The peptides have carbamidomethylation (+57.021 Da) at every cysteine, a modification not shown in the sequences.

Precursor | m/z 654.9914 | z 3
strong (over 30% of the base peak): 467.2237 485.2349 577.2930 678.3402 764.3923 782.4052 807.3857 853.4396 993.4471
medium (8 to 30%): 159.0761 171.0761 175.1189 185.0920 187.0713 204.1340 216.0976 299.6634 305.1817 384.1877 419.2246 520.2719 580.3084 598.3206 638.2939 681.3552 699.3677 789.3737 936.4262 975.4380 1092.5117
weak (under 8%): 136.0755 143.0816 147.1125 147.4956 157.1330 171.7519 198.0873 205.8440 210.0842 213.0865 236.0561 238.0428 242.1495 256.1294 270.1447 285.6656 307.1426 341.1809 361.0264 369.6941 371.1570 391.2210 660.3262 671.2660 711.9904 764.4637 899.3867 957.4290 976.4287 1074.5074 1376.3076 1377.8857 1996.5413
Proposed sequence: [Delta:H(2)C(2)]-SGVNTLTTAVGEETGTNTGK [probable]
Share of listed intensity explained: 75%; Cleavages seen: 17 of 19; Protein match: Uncharacterized protein (NVIE_016740, A0A060HS03); Residues: 882-901; Taxon: Nitrososphaera viennensis; Measured neutral mass: 1961.952 Da; Order not fixed by the main ion series: S1-G2, T8-A9
Interpreted peaks: 993.4471 -> y10, 678.3402 -> y7, 853.4396 -> b9-H2O, 577.2930 -> y6, 807.3857 -> y8, 467.2237 -> b5-H2O, 485.2349 -> b5, 782.4052 -> b8-H2O, 580.3084 -> b6-H2O, 598.3206 -> b6, 1092.5117 -> y11, 936.4262 -> y9, 975.4380 -> y10-H2O, 171.0761 -> b2, 187.0713 -> internal-GE, 305.1817 -> y3, 789.3737 -> y8-H2O, 520.2719 -> y5, 419.2246 -> y4, 216.0976 -> internal-NT, 384.1877 -> b4, 681.3552 -> b7-H2O, 159.0761 -> internal-TG, 204.1340 -> y2, 699.3677 -> b7, 976.4287 -> y10-NH3, 270.1447 -> b3, 242.1495 -> a3, 1074.5074 -> y11-H2O, 143.0816 -> a2, 660.3262 -> y7-H2O, 198.0873 -> internal-NT-H2O, 147.1125 -> y1

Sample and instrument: The sample under study is from Nitrososphaera viennensis EN76. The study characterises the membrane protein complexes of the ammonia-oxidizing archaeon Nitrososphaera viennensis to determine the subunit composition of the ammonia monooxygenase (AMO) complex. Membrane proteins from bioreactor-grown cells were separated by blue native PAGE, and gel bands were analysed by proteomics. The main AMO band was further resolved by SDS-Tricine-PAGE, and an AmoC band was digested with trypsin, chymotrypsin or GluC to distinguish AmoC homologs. Recorded for this sample: strain: EN76; material: membrane fraction; medium: freshwater medium with ammonium chloride and pyruvate; setting: continuous bioreactor culture; extract: n-dodecyl-beta-D-maltoside solubilised membrane proteins, gel bands. The digestion used trypsin. Which instrument? Q Exactive HF. Fragment m/z values are singly charged equivalents where a charge could be assigned, and as recorded otherwise.